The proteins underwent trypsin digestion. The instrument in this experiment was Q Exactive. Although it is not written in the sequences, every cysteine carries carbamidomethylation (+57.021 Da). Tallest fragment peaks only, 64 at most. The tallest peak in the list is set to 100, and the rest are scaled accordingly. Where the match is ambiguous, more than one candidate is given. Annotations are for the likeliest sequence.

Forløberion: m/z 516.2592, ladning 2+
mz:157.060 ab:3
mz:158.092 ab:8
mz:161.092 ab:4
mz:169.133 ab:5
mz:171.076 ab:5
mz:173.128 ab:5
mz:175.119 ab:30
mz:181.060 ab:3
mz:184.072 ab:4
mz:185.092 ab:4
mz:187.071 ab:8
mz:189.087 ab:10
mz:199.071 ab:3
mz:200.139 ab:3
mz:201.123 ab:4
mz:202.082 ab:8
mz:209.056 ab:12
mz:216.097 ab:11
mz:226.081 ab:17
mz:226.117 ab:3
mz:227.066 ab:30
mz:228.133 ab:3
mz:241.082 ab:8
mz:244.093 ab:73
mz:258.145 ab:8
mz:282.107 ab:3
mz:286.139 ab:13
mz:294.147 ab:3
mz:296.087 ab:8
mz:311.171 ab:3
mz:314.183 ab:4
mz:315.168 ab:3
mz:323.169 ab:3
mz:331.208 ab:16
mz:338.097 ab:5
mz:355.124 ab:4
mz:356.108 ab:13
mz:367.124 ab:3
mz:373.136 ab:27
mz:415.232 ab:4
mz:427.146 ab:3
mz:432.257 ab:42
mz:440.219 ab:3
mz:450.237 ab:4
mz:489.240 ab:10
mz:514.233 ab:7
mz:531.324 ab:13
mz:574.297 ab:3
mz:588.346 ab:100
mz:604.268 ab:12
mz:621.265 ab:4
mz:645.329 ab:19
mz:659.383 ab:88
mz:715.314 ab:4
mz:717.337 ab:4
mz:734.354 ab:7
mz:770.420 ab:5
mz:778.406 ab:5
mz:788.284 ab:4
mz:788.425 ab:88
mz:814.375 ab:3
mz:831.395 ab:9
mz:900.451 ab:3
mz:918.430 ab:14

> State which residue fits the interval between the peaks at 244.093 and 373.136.
The gap amounts to 129.043; the matching residue is glutamate (E) at residue mass 129.043.

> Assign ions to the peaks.
588.346 (y6), 659.383 (y7), 788.425 (y8), 244.093 (b2), 432.257 (y4), 175.119 (y1), 227.066 (b2-NH3), 373.136 (b3), 226.081 (b2-H2O), 331.208 (y3), 531.324 (y5), 356.108 (b3-NH3), 216.097 (a2), 158.092 (y1-NH3), 258.145 (GVT internal), 770.420 (y8-H2O), 173.128 (VT-CO internal), 201.123 (VT internal), 450.237 (y9-NH3++), 355.124 (b3-H2O), 314.183 (y3-NH3), 415.232 (y4-NH3), 228.133 (AGV internal), 315.168 (GVTG internal), 427.146 (b4-NH3)

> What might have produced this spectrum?
DQEAGVTGVR
Estimated confidence: very high, 99%
Other contenders: none found

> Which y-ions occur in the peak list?
y1, y3, y4, y5, y6, y7 and y8.

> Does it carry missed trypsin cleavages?
Count: 0.